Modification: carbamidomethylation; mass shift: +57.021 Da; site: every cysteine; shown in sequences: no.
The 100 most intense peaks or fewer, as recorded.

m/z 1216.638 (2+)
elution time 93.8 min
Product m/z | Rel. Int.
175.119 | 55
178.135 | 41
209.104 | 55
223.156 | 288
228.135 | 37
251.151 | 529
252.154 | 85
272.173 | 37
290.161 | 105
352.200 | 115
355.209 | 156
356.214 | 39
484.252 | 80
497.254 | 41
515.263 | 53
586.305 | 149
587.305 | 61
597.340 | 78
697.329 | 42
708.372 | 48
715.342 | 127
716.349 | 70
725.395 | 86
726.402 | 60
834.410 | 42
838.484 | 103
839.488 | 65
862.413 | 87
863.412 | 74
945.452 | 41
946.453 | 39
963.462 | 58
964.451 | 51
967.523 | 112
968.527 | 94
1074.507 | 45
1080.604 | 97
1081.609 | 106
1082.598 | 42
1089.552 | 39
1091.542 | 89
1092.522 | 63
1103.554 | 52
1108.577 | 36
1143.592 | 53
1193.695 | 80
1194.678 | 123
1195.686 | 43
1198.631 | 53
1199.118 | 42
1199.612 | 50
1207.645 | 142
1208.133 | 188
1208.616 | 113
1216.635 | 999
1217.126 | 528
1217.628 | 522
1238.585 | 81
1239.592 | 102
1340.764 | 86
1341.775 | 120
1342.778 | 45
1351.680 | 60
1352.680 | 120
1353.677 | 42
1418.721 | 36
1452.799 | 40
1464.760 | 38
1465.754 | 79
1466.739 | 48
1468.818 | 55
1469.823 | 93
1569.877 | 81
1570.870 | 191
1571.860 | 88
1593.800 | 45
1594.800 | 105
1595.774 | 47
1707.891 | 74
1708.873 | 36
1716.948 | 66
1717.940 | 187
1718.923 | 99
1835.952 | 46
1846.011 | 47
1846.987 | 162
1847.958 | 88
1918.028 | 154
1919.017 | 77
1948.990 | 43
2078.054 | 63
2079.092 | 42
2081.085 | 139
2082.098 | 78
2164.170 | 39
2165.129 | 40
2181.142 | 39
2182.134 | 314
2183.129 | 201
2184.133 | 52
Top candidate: HLTYAEFTQFLLEIQLEHAK as its M+1 isotope 0.85; or something unlisted 0.15
Modifications: none; Backbone bonds with an ion: 16 of 19; Neutral mass: 2431.261 Da (M+1 peak)
Matched peaks:
* 355.209 = y3
* 484.252 = y4
* 597.340 = y5
* 725.395 = y6
* 838.484 = y7
* 967.523 = y8
* 1080.604 = y9
* 1193.695 = y10
* 1340.764 = y11
* 1468.818 = y12
* 1569.877 = y13
* 1716.948 = y14
* 1846.011 = y15
* 2181.142 = y18
* 251.151 = b2
* 352.200 = b3
* 515.263 = b4
* 586.305 = b5
* 715.342 = b6
* 862.413 = b7
* 963.462 = b8
* 1091.542 = b9
* 1238.585 = b10
* 1351.680 = b11
* 1464.760 = b12
* 1593.800 = b13
* 708.372 = y6-NH3
* 497.254 = b4-H2O
* 697.329 = b6-H2O
* 945.452 = b8-H2O
* 1074.507 = b9-NH3
* 223.156 = a2
* 1207.645 = p-NH3++
* 209.104 = int. HA
* 252.154 = b2 iso1
* 356.214 = y3 iso1
* 587.305 = b5 iso1
* 716.349 = b6 iso1
* 726.402 = y6 iso1
* 839.488 = y7 iso1
* 863.412 = b7 iso1
* 946.453 = b8-H2O iso1
* 968.527 = y8 iso1
* 1081.609 = y9 iso1
* 1239.592 = b10 iso1
* 1341.775 = y11 iso1
* 1342.778 = y11 iso2
* 1352.680 = b11 iso1
* 1353.677 = b11 iso2
* 1465.754 = b12 iso1
* 1469.823 = y12 iso1
* 1570.870 = y13 iso1
* 1571.860 = y13 iso2
* 1594.800 = b13 iso1
* 1717.940 = y14 iso1
* 2182.134 = y18 iso1
* 2183.129 = y18 iso2
* 2184.133 = y18 iso3

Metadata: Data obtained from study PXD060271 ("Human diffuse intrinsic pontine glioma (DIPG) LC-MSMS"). Material from Homo sapiens was analysed. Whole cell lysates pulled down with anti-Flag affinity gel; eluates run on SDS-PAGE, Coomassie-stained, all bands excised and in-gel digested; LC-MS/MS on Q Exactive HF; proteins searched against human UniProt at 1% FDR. The peptides result from digestion with trypsin. MS instrument: Q Exactive HF | fragmentation: HCD.